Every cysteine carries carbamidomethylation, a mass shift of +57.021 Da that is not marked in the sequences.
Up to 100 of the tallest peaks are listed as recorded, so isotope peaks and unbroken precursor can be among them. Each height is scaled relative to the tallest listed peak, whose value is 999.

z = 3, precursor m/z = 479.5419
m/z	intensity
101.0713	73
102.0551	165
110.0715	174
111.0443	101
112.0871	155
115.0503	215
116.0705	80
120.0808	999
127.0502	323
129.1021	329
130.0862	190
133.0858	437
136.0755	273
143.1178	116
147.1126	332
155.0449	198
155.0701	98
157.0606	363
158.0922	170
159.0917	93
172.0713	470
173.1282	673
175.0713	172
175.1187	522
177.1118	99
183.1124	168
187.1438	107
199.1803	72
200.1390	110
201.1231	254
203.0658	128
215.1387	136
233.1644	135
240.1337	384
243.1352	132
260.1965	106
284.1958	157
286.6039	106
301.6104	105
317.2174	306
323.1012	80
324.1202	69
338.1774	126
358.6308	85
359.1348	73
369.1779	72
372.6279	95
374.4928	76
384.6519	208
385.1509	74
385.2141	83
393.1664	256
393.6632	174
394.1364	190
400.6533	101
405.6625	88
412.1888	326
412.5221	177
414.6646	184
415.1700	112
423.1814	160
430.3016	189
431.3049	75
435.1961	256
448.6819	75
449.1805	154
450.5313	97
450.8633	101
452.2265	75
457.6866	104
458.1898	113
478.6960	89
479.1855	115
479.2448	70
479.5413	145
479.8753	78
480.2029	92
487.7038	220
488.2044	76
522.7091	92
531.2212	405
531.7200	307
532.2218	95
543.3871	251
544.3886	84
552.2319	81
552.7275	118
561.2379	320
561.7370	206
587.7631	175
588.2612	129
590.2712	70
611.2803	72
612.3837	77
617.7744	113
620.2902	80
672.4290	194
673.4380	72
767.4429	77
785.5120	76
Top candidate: SDLFENLQNYR, carrying a calcium ion in place of two protons (+37.947 Da) at an undetermined site
Confidence: strong
Lower-ranked matches: none
Peaks accounted for: 175.1187 -> y1+; 338.1774 -> y2+; 452.2265 -> y3+; 487.7038 -> y7++; 561.2379 -> y8++; 374.4928 -> y8+++; 617.7744 -> y9++; 412.1888 -> y9+++; 450.5313 -> y10+++; 203.0658 -> b2+; 158.0922 -> y1-NH3+; 435.1961 -> y3-NH3+; 552.2319 -> y8-H2O++; 552.7275 -> y8-NH3++; 175.0713 -> a2+; 479.5413 -> precursor+++; 101.0713 -> imm Q; 112.0871 -> imm R-NH3; 120.0808 -> imm F; 136.0755 -> imm Y; 412.5221 -> y9+++ isotope; 450.8633 -> y10+++ isotope; 479.8753 -> precursor+++ isotope; 488.2044 -> y7++ isotope; 561.7370 -> y8++ isotope

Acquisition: Protease used: trypsin. How were the ions fragmented? By HCD.